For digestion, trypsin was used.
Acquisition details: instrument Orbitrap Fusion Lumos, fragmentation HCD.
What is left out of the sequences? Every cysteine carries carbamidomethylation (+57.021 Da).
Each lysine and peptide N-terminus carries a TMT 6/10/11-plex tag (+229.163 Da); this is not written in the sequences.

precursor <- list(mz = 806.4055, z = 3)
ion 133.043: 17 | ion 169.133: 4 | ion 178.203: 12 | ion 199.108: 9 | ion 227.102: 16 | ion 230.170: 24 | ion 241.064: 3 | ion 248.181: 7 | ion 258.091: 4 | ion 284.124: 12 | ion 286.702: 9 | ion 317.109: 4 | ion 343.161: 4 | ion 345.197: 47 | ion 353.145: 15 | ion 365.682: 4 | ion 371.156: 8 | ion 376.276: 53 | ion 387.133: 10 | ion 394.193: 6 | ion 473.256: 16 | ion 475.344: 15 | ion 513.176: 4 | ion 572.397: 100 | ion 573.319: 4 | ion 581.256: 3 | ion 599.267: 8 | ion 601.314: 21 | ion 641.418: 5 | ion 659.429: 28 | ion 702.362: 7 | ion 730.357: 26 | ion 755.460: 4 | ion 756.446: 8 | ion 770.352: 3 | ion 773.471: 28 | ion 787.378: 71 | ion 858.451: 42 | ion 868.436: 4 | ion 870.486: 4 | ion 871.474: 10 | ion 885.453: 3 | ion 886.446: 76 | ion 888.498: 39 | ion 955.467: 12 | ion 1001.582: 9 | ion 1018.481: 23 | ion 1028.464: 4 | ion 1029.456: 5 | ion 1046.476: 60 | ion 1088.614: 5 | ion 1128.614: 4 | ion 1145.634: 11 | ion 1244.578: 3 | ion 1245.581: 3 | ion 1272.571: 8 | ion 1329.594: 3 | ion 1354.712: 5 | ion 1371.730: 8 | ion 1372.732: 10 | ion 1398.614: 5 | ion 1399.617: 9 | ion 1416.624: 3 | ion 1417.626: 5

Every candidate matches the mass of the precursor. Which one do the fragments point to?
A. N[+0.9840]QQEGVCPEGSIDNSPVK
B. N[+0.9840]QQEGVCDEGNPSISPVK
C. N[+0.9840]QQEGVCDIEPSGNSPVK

A

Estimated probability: 98%
Marked peaks: imm. C(cam) = 133.043 | internal PE-CO = 199.108 | internal PE = 227.102 | cleaved tag = 230.170 | internal CP = 258.091 | internal PEG = 284.124 | y3²⁺ = 286.702 | internal DNS = 317.109 | internal IDN = 343.161 | b1 = 345.197 | internal PEGS = 371.156 | y1 = 376.276 | internal CPE = 387.133 | b2 = 473.256 | y2 = 475.344 | y3 = 572.397 | y9²⁺ = 573.319 | internal PEGSID = 599.267 | b3 = 601.314 | y4-H2O = 641.418 | y4 = 659.429 | a4 = 702.362 | b4 = 730.357 | y5-H2O = 755.460 | y5-NH3 = 756.446 | b5-NH3 = 770.352 | y5 = 773.471 | b5 = 787.378 | a6 = 858.451 | b6-H2O = 868.436 | y6-H2O = 870.486 | y6-NH3 = 871.474 | b6 = 886.446 | y6 = 888.498 | y7 = 1001.582 | a7 = 1018.481 | b7-H2O = 1028.464 | b7-NH3 = 1029.456 | b7 = 1046.476 | y8 = 1088.614 | y9-NH3 = 1128.614 | y9 = 1145.634 | a9 = 1244.578 | a9 iso1 = 1245.581 | b9 = 1272.571 | b10 = 1329.594 | y11-NH3 = 1354.712 | y11 = 1371.730 | y11 iso1 = 1372.732 | b11-H2O = 1398.614 | b11-H2O iso1 = 1399.617 | b11 = 1416.624 | b11 iso1 = 1417.626